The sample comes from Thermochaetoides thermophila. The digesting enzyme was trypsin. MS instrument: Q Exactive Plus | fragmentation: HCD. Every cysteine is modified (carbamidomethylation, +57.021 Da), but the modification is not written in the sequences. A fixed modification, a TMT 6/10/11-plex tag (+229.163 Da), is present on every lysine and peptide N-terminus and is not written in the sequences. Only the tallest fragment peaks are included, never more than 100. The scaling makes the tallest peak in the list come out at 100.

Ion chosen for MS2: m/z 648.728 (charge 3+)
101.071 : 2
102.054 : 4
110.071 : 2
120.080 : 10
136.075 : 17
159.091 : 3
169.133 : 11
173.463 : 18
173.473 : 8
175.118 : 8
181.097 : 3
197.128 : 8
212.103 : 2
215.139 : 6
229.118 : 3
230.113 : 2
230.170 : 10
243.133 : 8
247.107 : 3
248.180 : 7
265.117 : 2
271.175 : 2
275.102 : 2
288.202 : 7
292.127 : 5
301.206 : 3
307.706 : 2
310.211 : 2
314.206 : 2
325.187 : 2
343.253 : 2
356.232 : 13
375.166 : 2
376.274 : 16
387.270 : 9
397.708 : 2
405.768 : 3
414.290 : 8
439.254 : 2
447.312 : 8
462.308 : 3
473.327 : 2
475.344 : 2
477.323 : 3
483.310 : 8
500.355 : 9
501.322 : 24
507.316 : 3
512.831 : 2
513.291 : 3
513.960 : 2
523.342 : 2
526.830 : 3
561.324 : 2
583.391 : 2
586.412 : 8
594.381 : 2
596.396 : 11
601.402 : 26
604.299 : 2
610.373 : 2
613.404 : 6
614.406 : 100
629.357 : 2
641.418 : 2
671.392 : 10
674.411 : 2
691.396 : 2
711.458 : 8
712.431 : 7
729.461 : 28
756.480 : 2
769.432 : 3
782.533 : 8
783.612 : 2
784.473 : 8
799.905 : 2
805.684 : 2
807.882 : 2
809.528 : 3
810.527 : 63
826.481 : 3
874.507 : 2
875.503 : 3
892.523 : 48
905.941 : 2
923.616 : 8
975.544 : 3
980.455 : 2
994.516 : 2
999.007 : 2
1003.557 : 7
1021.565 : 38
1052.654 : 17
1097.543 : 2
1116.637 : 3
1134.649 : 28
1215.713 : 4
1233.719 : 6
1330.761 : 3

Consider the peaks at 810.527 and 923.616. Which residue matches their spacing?
The peaks are 113.089 apart, matching leucine or isoleucine (L/I) with residue mass 113.084.

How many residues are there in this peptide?
Residue count: 15.

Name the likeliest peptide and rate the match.
ALSLPVLEYQTLVLR [high, 99%]

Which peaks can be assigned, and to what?
175.118 → y1 +R
288.202 → y2 +L
387.270 → y3 +V
500.355 → y4 +L
601.402 → y5 +T
729.461 → y6 +Q
892.523 → y7 +Y
1021.565 → y8 +E
1134.649 → y9 +L
1233.719 → y10 +V
1330.761 → y11 +P
301.206 → b1 +A
414.290 → b2 +L
501.322 → b3 +S
614.406 → b4 +L
711.458 → b5 +P
810.527 → b6 +V
923.616 → b7 +L
1052.654 → b8 +E
1215.713 → b9 +Y
271.175 → y2-NH3
583.391 → y5-H2O
712.431 → y6-NH3
356.232 → y6-H2O²⁺
874.507 → y7-H2O
875.503 → y7-NH3
1003.557 → y8-H2O
1116.637 → y9-H2O
483.310 → b3-H2O
596.396 → b4-H2O
473.327 → a3
586.412 → a4
782.533 → a6
169.133 → internal PV-CO
197.128 → internal PV
212.103 → internal QT-H2O
215.139 → internal TL
230.113 → internal QT
243.133 → internal LE
292.127 → internal YQ
310.211 → internal LPV
314.206 → internal LSL
439.254 → internal PVLE
101.071 → immonium Q
102.054 → immonium E
136.075 → immonium Y
230.170 → whole tag

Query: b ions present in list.
b1, b2, b3, b4, b5, b6, b7, b8 and b9.

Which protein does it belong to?
Coatomer subunit beta' (CTHT_0037490, G0S7Y9, Chaetomium thermophilum), residues 585 to 599.